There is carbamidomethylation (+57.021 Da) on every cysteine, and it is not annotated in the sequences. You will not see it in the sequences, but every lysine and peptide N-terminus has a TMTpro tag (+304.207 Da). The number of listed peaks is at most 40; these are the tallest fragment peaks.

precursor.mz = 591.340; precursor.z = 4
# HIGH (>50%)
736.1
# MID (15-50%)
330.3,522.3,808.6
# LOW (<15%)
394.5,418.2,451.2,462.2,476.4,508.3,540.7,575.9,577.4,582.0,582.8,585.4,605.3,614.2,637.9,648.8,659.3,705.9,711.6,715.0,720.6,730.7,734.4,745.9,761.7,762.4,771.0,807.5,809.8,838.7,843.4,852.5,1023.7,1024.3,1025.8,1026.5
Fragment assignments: y1 (451.2), y2 (522.3), y3 (659.3), y3^2 (330.3), y5^2 (462.2), y7^2 (577.4), b2 (838.7), b3^2 (476.4), b5^2 (605.3), b7^2 (720.6), b8^2 (771.0), b9^2 (852.5), b11^3 (637.9), b9-H2O^2 (843.4)
Top candidate: KTLEETETYHAK - confident
Chemical formula: C87[13C]21H175N19[15N]6O32
Theoretical neutral mass: 2361.3362 Da
Intensity explained: 36%
Bonds covered: 8 of 11
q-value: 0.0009
From protein: Myomesin-1 (MYOM1, P52179)
Location: 256-267
Neutral mass: 2361.331 Da

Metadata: Organism of origin: Homo sapiens. The digestion used trypsin. The instrument in this experiment was Orbitrap Fusion Lumos; ions were fragmented by CID. Fragment m/z values are accurate only to about 0.5.